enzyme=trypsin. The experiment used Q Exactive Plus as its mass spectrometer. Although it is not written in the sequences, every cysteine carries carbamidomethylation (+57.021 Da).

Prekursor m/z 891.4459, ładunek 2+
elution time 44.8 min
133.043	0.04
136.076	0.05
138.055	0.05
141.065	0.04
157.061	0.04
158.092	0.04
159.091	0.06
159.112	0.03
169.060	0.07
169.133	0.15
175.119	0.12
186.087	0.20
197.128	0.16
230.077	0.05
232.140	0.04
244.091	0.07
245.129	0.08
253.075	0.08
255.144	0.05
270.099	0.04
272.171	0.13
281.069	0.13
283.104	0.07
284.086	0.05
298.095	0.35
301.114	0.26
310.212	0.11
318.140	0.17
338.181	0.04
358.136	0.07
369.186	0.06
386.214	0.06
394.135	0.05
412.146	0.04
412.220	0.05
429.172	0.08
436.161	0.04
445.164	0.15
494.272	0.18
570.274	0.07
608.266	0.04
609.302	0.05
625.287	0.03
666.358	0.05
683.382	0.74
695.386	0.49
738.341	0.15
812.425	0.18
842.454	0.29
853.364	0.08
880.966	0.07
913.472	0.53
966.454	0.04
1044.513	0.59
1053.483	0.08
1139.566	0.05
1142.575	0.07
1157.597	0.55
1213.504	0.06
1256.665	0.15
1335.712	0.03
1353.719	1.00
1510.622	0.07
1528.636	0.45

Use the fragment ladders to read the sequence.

The precursor ion (m/z 891.4459, charge 2+) has a neutral mass of 1780.877 Da.

From the C-terminus, the y series, with water plus one proton (19.018) as its origin:
y1 175.119: +156.101 = R
y2 272.171: +97.052 = P
y3 386.214: +114.043 = N
y ion 683.382: +297.168 = residues left unassigned
y ion 812.425: +129.043 = E
y ion 913.472: +101.047 = T
y ion 1044.513: +131.041 = M
y ion 1157.597: +113.084 = L/I
y ion 1256.665: +99.068 = V
y ion 1353.719: +97.054 = P
Last y ion to whole peptide (MH+): 428.17 = residues left unassigned

From a start of one proton (1.007), the b ions read from the N-terminal end:
b2 186.087: +185.080 = tentatively A + N, or G + Q, order unknown
b3 301.114: +115.027 = D
b4 429.172: +128.058 = Q
b6 625.287: +196.115 = tentatively P + V, order unknown

These singly charged ions give only part of the sequence: (185.080 Da)DQPVLMTE(297.168 Da)NPR. Each L may be isoleucine.

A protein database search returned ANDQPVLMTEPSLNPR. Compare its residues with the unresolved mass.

The gap of 185.080 is AN, calculated 185.080.
The gap of 297.168 is PSL, calculated 297.169.
Calculated mass 1780.878 Da; observed 1780.877 Da.

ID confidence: 0.99
Assignments: 158.092 (a2), 169.060 (b2-NH3), 169.133 (internal-PV-CO), 175.119 (y1), 186.087 (b2), 197.128 (internal-PV), 230.077 (internal-ND), 244.091 (internal-DQ), 245.129 (internal-LM), 255.144 (y2-NH3), 272.171 (y2), 283.104 (b3-H2O), 284.086 (b3-NH3), 301.114 (b3), 310.212 (internal-PVL), 358.136 (internal-NDQ), 369.186 (y3-NH3), 386.214 (y3), 412.146 (b4-NH3), 412.220 (internal-PSLN), 429.172 (b4), 608.266 (b6-NH3), 625.287 (b6), 666.358 (y6-NH3), 683.382 (y6), 812.425 (y7), 913.472 (y8), 1044.513 (y9), 1157.597 (y10), 1256.665 (y11), 1335.712 (y12-H2O), 1353.719 (y12)